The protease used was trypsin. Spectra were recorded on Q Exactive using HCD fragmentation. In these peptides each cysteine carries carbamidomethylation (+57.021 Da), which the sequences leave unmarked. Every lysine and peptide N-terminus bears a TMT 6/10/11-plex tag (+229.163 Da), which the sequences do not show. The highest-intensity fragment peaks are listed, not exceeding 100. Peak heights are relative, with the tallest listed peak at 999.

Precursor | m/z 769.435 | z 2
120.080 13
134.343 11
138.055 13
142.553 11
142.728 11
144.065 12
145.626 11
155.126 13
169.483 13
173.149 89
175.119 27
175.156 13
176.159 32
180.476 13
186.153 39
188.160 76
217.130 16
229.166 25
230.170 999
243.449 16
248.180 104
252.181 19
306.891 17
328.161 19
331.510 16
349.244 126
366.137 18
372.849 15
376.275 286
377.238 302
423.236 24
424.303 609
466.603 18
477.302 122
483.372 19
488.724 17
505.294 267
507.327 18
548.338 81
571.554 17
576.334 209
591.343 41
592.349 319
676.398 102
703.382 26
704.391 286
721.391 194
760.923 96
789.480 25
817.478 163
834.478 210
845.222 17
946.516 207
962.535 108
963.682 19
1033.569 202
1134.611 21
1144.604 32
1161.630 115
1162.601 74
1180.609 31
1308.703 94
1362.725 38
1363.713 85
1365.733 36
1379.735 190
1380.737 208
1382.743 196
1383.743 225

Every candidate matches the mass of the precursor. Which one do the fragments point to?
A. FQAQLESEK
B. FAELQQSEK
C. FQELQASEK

Answer: A

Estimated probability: 99%
Peak identities: 230.170 cleaved tag, 592.349 y3, 377.238 b1, 704.391 b4, 376.275 y1, 505.294 b2, 834.478 y5, 576.334 b3, 946.516 b6, 721.391 y4, 817.478 b5, 349.244 a1, 477.302 a2, 1161.630 y8, 962.535 y6, 676.398 a4, 760.923 precursor-NH3++, 548.338 a3, 1162.601 b8, 703.382 y4-H2O, 789.480 a5, 328.161 int. QAQ, 120.080 imm F